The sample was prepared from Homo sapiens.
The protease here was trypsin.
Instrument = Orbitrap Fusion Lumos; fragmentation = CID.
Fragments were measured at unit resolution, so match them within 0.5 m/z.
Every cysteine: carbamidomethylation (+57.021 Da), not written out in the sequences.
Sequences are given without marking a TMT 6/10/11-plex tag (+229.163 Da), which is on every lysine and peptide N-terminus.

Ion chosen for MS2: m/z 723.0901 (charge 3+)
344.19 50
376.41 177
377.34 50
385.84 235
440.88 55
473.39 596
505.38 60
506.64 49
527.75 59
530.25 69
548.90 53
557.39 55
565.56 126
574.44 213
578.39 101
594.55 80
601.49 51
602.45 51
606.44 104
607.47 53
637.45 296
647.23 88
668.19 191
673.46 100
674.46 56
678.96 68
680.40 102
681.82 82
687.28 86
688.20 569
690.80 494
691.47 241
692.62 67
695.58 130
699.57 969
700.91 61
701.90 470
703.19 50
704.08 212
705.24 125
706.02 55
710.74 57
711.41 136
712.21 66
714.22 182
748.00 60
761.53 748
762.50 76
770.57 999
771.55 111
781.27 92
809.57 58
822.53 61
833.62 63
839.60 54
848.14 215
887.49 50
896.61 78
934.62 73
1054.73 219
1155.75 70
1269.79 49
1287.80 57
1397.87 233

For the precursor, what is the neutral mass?
(m/z − 1.00728) × 3 = 2166.248 Da.

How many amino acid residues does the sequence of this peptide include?
The peptide has 16 residues.

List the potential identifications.
M(ox)VITAPPVTNQPVTPK
Confidence in the match: firm, 99%

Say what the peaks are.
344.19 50 ?
376.41 177 y1
377.34 50 ?
385.84 235 y5^2+
440.88 55 ?
473.39 596 y2
505.38 60 ?
506.64 49 ?
527.75 59 ?
530.25 69 ?
548.90 53 ?
557.39 55 ?
565.56 126 ?
574.44 213 y3
578.39 101 b9^2+
594.55 80 ?
601.49 51 ?
602.45 51 ?
606.44 104 ?
607.47 53 ?
637.45 296 ?
647.23 88 ?
668.19 191 ?
673.46 100 y4
674.46 56 y4 isotope
678.96 68 ?
680.40 102 ?
681.82 82 ?
687.28 86 ?
688.20 569 ?
690.80 494 b11-H2O^2+
691.47 241 ?
692.62 67 ?
695.58 130 ?
699.57 969 b11^2+
700.91 61 ?
701.90 470 ?
703.19 50 ?
704.08 212 y11^2+
705.24 125 ?
706.02 55 ?
710.74 57 ?
711.41 136 ?
712.21 66 ?
714.22 182 ?
748.00 60 b12^2+
761.53 748 b5
762.50 76 b5 isotope
770.57 999 y5
771.55 111 y5 isotope
781.27 92 y13-H2O^2+
809.57 58 ?
822.53 61 ?
833.62 63 ?
839.60 54 ?
848.14 215 b14^2+
887.49 50 ?
896.61 78 ?
934.62 73 ?
1054.73 219 b8
1155.75 70 b9
1269.79 49 b10
1287.80 57 ?
1397.87 233 b11

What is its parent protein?
Transcription initiation factor TFIID subunit 8 (TAF8, Q7Z7C8), residues 117 to 132.

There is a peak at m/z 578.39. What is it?
m/z 578.39 = b9^2+; the first 9 residues (MVITAPPVT), charge 2+.

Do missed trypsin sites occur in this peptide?
Zero missed sites.